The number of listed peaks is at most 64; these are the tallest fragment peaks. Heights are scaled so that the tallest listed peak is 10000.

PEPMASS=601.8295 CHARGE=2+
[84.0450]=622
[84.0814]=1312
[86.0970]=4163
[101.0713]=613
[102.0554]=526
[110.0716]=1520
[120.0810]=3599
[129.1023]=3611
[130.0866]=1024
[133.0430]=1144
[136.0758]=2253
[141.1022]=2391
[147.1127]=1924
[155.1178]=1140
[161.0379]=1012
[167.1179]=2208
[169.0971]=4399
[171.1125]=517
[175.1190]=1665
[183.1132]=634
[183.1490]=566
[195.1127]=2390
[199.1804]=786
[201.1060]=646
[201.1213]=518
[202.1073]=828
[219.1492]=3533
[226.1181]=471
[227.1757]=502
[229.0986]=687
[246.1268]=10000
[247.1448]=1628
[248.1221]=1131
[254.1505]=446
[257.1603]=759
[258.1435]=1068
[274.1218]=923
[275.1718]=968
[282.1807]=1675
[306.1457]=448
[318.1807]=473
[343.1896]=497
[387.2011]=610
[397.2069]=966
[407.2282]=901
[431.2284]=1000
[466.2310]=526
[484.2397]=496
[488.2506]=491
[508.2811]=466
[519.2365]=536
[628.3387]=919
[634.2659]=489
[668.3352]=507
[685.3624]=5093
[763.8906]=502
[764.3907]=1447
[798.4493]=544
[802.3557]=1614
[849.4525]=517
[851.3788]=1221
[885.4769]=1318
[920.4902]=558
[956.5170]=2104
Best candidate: VFASLPQVE(cam)R, probability 0.70
Peak annotations:
84.0450	Imm-Q-NH3
86.0970	Imm-L/I
101.0713	Imm-Q
120.0810	Imm-F
175.1190	y1
219.1492	a2
247.1448	b2
306.1457	int. FAS
318.1807	b3
343.1896	y5²⁺
387.2011	b4-H2O
668.3352	y5-NH3
685.3624	y5
798.4493	y6
885.4769	y7
956.5170	y8

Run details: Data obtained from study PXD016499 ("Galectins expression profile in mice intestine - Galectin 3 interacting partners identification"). The sample originates from Mus musculus. Sample details: strain: C57BL/6; material: jejunum enterocytes. Proteins were subjected to digestion with trypsin. For these spectra the fragmentation method was HCD.